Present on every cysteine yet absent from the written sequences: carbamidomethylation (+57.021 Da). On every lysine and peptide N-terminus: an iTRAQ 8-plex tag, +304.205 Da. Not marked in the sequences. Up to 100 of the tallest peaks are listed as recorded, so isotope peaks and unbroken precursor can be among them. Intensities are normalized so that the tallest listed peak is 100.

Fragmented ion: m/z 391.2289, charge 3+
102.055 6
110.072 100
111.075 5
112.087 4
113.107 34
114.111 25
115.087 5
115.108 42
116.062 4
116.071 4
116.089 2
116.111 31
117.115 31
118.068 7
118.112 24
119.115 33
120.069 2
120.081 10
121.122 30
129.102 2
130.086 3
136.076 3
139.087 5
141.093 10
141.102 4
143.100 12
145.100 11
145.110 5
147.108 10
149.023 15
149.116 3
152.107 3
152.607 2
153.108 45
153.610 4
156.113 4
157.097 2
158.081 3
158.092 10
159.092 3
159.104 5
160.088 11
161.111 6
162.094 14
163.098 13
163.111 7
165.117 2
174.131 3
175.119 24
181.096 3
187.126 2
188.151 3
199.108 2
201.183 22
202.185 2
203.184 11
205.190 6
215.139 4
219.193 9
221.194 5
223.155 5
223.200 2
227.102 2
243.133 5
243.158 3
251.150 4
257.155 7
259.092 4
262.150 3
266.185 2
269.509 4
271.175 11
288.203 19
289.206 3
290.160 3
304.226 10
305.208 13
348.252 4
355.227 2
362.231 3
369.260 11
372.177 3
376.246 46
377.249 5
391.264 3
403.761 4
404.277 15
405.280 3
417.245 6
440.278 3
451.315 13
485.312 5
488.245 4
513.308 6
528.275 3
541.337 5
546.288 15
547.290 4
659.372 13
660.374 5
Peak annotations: 175.119 is y1; 288.203 is y2; 417.245 is y3; 546.288 is y4; 659.372 is y5; 376.246 is b1; 513.308 is b2; 257.155 is b2++; 158.092 is y1-NH3; 271.175 is y2-NH3; 528.275 is y4-H2O; 348.252 is a1; 485.312 is a2; 372.177 is int. IEE; 102.055 is Imm-E; 110.072 is Imm-H; 112.087 is Imm-R-NH3; 113.107 is reporter ion; 114.111 is reporter ion; 115.108 is reporter ion; 116.111 is reporter ion; 117.115 is reporter ion; 118.112 is reporter ion; 119.115 is reporter ion; 121.122 is reporter ion; 111.075 is Imm-H isotope; 289.206 is y2 isotope; 377.249 is b1 isotope; 547.290 is y4 isotope; 660.374 is y5 isotope
Suggested sequence: AHIEELR (confidence 99%)
Mods: only the fixed ones; Elemental formula: C44[13C]7H86N15[15N]O15; Theoretical neutral mass: 1170.6664 Da; Explained intensity: 56%; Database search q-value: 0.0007; Residues whose order the peaks leave open: none

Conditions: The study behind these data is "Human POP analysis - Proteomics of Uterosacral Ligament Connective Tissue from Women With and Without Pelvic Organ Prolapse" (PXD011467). The biological source of the sample is Homo sapiens. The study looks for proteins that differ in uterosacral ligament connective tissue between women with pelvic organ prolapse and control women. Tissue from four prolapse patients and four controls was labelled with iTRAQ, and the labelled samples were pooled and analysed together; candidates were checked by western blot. Recorded for this sample: material: uterosacral ligament connective tissue. Peptides were produced with trypsin as the protease. Instrument: Q Exactive.